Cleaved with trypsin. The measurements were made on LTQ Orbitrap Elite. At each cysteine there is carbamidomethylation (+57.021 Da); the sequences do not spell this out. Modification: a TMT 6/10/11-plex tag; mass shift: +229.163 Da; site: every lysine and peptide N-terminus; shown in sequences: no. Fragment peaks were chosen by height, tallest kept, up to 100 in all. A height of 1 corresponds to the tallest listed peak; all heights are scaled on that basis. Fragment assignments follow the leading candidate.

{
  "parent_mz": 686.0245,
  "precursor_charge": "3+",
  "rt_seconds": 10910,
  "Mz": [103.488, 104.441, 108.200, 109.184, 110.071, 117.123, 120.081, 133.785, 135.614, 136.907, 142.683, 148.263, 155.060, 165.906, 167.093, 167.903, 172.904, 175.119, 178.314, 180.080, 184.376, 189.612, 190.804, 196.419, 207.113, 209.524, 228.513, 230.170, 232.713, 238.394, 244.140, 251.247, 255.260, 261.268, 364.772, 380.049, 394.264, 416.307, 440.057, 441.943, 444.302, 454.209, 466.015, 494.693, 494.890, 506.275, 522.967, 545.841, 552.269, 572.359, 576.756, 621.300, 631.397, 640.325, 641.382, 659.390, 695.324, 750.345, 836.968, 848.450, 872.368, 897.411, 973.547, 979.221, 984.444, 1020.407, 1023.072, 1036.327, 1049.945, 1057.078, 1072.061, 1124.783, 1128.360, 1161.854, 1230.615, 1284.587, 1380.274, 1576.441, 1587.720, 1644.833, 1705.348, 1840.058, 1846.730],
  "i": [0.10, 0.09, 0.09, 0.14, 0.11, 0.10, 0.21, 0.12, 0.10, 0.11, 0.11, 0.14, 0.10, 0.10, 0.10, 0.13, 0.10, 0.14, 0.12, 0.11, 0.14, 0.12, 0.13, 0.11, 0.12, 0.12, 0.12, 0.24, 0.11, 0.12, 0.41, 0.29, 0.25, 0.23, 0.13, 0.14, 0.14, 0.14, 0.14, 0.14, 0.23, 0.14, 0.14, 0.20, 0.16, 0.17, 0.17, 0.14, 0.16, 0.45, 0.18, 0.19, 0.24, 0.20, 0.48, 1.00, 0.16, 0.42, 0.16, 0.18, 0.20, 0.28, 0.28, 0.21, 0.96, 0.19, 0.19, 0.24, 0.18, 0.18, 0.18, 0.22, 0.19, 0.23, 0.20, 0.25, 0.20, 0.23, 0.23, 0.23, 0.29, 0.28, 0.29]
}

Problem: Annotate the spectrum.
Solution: y1 = 175.119; y4 = 506.275; y5 = 621.300; y6 = 750.345; y7 = 897.411; y8 = 984.444; y11 = 1284.587; b2 = 444.302; b3 = 572.359; b4 = 659.390; b7 = 973.547; y2-H2O = 244.140; b4-H2O = 641.382; a2 = 416.307; a4 = 631.397; F immonium = 120.081; intact tag = 230.170

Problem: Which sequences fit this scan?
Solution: TLQSISNVSFEDLMSR (high)

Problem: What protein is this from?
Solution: Uncharacterized protein (MGAL_10B048345, A0A8B6EE40), residues 661 to 676.

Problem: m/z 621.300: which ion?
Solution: Ion: y5. m/z: 621.300. Corresponds to the last 5 residues (DLMSR), charge 1+.